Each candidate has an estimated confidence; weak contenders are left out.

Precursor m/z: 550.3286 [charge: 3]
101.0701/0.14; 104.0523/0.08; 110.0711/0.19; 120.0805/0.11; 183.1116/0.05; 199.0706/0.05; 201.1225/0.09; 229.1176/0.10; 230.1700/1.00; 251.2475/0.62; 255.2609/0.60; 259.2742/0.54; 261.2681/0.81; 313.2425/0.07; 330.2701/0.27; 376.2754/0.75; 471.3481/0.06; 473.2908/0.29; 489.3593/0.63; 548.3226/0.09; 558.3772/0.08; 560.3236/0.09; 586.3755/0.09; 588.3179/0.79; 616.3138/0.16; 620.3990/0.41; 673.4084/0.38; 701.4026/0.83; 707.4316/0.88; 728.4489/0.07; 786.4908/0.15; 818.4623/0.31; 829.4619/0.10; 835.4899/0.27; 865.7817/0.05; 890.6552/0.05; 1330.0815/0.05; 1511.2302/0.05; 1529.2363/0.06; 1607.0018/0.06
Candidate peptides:
#1 IDDK[TMT6plex]IQSMLK[TMT6plex] (0.99)
Mods: a TMT 6/10/11-plex tag on K4 and a TMT 6/10/11-plex tag on K10
Chemical formula: C67[13C]8H131N15[15N]2O21S
Calculated monoisotopic mass: 1647.9635 Da
Precursor error: +0.3 ppm
Backbone bonds with an ion: 7 of 9
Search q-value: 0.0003
Organism: Mytilus galloprovincialis
Neutral mass: 1647.964 Da
Order not shown by the fragments: I1-D2, D3-K4
Fragment ions:
  230.1700 cleaved tag
  707.4316 y4
  701.4026 b4
  588.3179 DDK[TMT6plex] internal
  376.2754 y1
  489.3593 y2
  620.3990 y3
  673.4084 a4
  818.4623 y5-NH3
  835.4899 y5
  101.0701 immonium Q
  229.1176 b2
  201.1225 a2
  586.3755 DK[TMT6plex]I internal
  104.0523 immonium M
  471.3481 y2-H2O

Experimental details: The sample was sourced from Mytilus galloprovincialis. Experimental condition: run type: fraction series; material: gills; mixed conditions: control, solvent control (acetone) and TDCPP 10 µg/L at 7 and 28 days; extract: high pH reversed-phase peptide fraction; fraction: fraction 5. Peptides were produced with trypsin as the protease. Acquired on LTQ Orbitrap Elite.